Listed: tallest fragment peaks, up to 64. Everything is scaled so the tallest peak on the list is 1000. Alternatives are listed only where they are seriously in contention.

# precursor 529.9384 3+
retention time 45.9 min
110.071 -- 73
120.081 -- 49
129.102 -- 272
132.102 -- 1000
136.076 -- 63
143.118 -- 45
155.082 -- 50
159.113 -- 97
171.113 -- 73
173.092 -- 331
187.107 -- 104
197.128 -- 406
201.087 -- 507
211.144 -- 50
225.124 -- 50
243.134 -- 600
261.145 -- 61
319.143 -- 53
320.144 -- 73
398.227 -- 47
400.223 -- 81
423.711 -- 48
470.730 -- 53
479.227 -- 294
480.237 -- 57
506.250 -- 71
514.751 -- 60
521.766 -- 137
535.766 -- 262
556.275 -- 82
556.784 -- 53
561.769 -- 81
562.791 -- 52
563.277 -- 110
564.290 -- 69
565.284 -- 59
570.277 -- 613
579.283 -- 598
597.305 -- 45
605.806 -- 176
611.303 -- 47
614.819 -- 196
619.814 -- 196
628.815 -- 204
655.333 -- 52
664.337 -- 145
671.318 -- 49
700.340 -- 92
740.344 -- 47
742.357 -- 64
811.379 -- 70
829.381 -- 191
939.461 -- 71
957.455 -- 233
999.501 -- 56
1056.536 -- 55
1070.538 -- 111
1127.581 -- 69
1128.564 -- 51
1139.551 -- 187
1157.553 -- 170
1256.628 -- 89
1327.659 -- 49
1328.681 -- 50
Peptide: AEKAYHEQLSVAEI
Certainty: 0.99
PTMs: none
Calculated mass: 1586.7940 Da
Intensity explained: 70%
Stretches of unproven order: A1-E2, K3-A4
Ion assignments:
y1	132.102
y2	261.145
b2	201.087
b4	400.223
b5	563.277
b6	700.340
b7	829.381
b8	957.455
b8(2+)	479.227
b9	1070.538
b9(2+)	535.766
b10	1157.553
b10(2+)	579.283
b11	1256.628
b11(2+)	628.815
b12	1327.659
b12(2+)	664.337
y2-18	243.134
b7-18	811.379
b10-18	1139.551
b10-18(2+)	570.277
b11-18(2+)	619.814
b12-18(2+)	655.333
a2	173.092
VA-28 internal	143.118
SV-28 internal	159.113
VA internal	171.113
SV internal	187.107
imm. H	110.071
imm. Y	136.076

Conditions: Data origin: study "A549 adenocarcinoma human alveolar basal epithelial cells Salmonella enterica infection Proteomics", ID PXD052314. Species in the dataset: Escherichia coli and Homo sapiens. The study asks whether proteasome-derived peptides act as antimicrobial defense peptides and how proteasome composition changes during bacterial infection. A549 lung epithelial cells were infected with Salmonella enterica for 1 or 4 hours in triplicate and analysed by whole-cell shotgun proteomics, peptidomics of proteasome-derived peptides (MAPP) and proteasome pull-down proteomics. The sample: strain: A549; material: cells. Peptides analyzed as is, no protease digest. Fragmentation: HCD; instrument: Orbitrap Exploris 480.